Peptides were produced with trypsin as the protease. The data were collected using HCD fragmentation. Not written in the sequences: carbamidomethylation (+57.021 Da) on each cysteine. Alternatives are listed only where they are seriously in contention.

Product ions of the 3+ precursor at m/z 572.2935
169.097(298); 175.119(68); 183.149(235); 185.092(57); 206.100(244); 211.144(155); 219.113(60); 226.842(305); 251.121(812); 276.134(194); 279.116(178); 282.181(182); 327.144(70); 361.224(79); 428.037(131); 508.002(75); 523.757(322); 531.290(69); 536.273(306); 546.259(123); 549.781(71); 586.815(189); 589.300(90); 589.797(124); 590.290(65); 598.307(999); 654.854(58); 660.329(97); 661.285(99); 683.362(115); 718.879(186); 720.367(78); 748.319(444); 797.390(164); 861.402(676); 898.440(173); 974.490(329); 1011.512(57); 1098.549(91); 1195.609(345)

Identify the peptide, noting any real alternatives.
{"MFAGLPSLTHEQQQK": "secure"}

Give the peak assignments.
ion	m/z
y10++	598.307
a2+	251.121
y10+	1195.609
int(LP-CO)	183.149
int(FAG)	276.134
y13++	718.879
b2+	279.116
y7+	898.440
y6+	797.390
int(LP)	211.144
y10-NH3++	589.797
y12++	683.362
y5+	660.329
y9+	1098.549
y10-H2O++	589.300
y9++	549.781
y4+	531.290
int(FA)	219.113
y11++	654.854
int(PS)	185.092
y8+	1011.512